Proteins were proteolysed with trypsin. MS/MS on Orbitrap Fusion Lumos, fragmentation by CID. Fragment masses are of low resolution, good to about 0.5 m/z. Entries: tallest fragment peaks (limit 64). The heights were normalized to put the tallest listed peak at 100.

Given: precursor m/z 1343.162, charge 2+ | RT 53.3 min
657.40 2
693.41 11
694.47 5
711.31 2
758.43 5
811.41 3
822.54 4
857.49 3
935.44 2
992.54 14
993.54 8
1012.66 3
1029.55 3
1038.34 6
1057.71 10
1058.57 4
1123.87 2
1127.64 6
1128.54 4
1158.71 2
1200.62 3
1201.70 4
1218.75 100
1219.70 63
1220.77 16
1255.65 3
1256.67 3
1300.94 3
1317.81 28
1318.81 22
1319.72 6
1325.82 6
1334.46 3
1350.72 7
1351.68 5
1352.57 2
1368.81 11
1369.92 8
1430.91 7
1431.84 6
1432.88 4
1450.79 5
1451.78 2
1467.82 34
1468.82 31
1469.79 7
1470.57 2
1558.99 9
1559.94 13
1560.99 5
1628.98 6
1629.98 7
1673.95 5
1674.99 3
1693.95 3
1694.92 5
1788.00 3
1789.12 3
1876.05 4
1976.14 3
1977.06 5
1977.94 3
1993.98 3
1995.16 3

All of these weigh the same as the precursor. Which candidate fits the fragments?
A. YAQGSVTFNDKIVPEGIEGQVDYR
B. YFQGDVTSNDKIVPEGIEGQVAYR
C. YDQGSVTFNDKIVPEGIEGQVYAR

Final answer: B, YFQGDVTSNDKIVPEGIEGQVAYR. The b and y ion matches total 1 for A, 20 for B and 17 for C.

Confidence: firm
Peak identities: 822.54 [y7]; 992.54 [y9]; 1218.75 [y11]; 1317.81 [y12]; 1430.91 [y13]; 1558.99 [y14]; 1673.95 [y15]; 1788.00 [y16]; 1038.34 [y19^2]; 811.41 [b7]; 1012.66 [b9]; 1127.64 [b10]; 1255.65 [b11]; 1368.81 [b12]; 1467.82 [b13]; 1693.95 [b15]; 1201.70 [y11-NH3]; 1350.72 [b12-H2O]; 1450.79 [b13-NH3]; 693.41 [b6-NH3 or y6]; 1334.46 [precursor-H2O^2]; 993.54 [y9+i]; 1128.54 [b10+i]; 1219.70 [y11+i]; 1256.67 [b11+i]; 1318.81 [y12+i]; 1369.92 [b12+i]; 1431.84 [y13+i]; 1451.78 [b13-NH3+i]; 1468.82 [b13+i]; 1674.99 [y15+i]; 1789.12 [y16+i]